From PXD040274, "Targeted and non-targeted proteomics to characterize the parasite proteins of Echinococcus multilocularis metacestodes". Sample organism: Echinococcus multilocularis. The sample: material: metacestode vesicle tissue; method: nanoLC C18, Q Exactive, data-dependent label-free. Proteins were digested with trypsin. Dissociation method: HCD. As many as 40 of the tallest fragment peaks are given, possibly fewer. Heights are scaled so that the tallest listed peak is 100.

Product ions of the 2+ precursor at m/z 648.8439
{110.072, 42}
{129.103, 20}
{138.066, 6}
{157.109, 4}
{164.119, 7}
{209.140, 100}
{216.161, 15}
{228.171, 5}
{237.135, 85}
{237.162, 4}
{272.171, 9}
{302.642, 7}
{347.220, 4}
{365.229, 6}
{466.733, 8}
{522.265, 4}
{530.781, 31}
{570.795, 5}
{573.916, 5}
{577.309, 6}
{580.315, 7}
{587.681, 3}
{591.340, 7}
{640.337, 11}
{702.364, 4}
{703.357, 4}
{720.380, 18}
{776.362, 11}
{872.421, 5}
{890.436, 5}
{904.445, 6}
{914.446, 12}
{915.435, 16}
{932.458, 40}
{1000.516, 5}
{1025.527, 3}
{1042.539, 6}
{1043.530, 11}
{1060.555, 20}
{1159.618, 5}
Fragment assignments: 272.171 [y(2) +PR], 591.340 [y(4) +YR], 720.380 [y(5) +E], 932.458 [y(7) +PD], 466.733 [y(7)++], 1060.555 [y(8) +K], 530.781 [y(8)++], 1159.618 [y(9) +V], 580.315 [y(9)++], 237.135 [b(2) +HV], 365.229 [b(3) +K], 577.309 [b(5) +PD], 1025.527 [b(8) +EYR], 157.109 [y(1)-H2O], 702.364 [y(5)-H2O], 703.357 [y(5)-NH3], 914.446 [y(7)-H2O], 915.435 [y(7)-NH3], 1042.539 [y(8)-H2O], 1043.530 [y(8)-NH3], 522.265 [y(8)-NH3++], 347.220 [b(3)-H2O], 209.140 [a(2)], 640.337 [precursor-NH3++], 228.171 [internal VK], 110.072 [immonium H]
Proposed peptides:
- HVKPDEYRPR: secure, 99%
Mass error: -0.2 ppm
Explained intensity: 82%
Backbone bonds with an ion: 6 of 9
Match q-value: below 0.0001